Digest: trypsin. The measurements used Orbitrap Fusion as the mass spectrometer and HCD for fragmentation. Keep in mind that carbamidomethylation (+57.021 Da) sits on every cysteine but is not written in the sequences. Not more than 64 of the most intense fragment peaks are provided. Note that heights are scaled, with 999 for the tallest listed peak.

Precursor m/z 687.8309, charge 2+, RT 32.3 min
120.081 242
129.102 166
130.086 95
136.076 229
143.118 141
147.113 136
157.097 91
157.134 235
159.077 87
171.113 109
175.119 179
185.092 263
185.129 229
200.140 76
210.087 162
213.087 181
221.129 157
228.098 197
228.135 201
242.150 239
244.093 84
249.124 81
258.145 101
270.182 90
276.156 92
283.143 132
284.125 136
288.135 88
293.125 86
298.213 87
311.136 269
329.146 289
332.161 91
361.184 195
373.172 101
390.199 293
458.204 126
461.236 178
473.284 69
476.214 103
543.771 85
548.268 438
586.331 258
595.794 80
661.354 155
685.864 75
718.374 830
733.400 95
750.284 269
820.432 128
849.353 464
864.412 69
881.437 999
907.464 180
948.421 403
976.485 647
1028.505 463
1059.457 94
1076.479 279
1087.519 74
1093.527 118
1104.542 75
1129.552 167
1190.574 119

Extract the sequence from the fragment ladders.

The uncharged mass of the precursor at m/z 687.8309 (2+) is 1373.647 Da.

The y-ion series, read from the C-terminus, with a start of 19.018 (water plus a proton):
y1 147.113: +128.095 = K
y2 276.156: +129.043 = E
y3 390.199: +114.043 = N
y4 461.236: +71.037 = A
y5 548.268: +87.032 = S
y6 661.354: +113.086 = L/I
y7 718.374: +57.020 = G
y8 881.437: +163.063 = Y
y9 1028.505: +147.068 = F
y10 1129.552: +101.047 = T
Between the last y ion and the whole peptide (MH+): 245.10 = possibly M + N

Sequence with mass gaps: (245.10 Da)TFYGLSANEK. Leu and Ile weigh the same, so both are written L.

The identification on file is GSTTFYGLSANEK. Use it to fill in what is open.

Gap 245.10 -> GST (245.101)
Total: 1373.646 Da calculated, 1373.647 Da from the precursor.

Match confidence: 0.99
Ion assignments: 120.081 is F immonium; 129.102 is y1-H2O; 130.086 is y1-NH3; 136.076 is Y immonium; 143.118 is internal-GL-CO; 147.113 is y1; 159.077 is internal-SA; 171.113 is internal-GL; 221.129 is internal-TF-CO; 228.098 is b3-H2O; 244.093 is internal-NE; 249.124 is internal-TF; 258.145 is y2-H2O; 276.156 is y2; 329.146 is b4-H2O; 373.172 is y3-NH3; 390.199 is y3; 461.236 is y4; 476.214 is b5-H2O; 548.268 is y5; 661.354 is y6; 718.374 is y7; 864.412 is y8-NH3; 881.437 is y8; 1028.505 is y9; 1129.552 is y10